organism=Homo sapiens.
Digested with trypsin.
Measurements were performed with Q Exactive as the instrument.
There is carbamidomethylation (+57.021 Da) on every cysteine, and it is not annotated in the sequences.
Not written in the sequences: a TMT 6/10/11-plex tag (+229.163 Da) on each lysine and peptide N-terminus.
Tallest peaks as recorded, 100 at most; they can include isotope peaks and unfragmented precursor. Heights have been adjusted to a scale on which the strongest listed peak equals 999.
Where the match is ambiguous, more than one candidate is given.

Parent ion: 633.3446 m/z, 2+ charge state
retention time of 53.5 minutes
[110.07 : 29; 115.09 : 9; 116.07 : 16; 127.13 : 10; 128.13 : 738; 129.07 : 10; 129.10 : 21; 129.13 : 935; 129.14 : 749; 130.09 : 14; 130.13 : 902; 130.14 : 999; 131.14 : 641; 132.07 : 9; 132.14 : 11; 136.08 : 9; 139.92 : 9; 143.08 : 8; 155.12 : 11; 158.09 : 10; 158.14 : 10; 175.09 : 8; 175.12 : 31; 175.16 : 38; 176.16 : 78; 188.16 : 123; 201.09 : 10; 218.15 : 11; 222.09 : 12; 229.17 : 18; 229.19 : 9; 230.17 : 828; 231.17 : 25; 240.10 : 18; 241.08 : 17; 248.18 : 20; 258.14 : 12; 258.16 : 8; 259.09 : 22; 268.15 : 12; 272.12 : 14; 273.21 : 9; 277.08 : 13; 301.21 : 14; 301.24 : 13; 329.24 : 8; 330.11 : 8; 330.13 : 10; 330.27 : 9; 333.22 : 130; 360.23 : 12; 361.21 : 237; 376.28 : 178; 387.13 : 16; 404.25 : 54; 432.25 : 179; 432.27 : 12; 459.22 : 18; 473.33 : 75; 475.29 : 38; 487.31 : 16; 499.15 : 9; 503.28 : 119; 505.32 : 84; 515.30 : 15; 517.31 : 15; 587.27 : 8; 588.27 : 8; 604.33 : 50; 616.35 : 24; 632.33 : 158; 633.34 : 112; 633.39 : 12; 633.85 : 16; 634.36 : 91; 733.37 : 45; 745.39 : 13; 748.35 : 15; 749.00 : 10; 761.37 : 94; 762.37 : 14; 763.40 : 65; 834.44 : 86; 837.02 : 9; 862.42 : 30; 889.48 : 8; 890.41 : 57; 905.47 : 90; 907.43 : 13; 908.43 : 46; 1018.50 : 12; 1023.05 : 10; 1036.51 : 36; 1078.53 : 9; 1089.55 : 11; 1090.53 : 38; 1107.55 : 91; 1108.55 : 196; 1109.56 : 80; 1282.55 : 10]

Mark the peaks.
127.13: reporter, 128.13: reporter, 129.13: reporter, 129.14: reporter, 130.13: reporter, 130.14: reporter, 131.14: reporter, 132.14: reporter iso1, 230.17: whole tag, 231.17: whole tag iso1, 272.12: int. AAE, 330.13: int. AEE, 333.22: a1, 361.21: b1, 376.28: y1, 404.25: a2, 432.25: b2, 475.29: a3, 487.31: y2-H2O, 503.28: b3, 505.32: y2, 616.35: y3-H2O, 633.34: p^2, 633.85: p^2 iso1, 733.37: a5, 745.39: y4-H2O, 761.37: b5, 762.37: b5 iso1, 763.40: y4, 834.44: y5, 862.42: a6, 890.41: b6, 905.47: y6

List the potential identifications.
MAAEEEK
ID confidence: near certain, 98%
Other candidates: -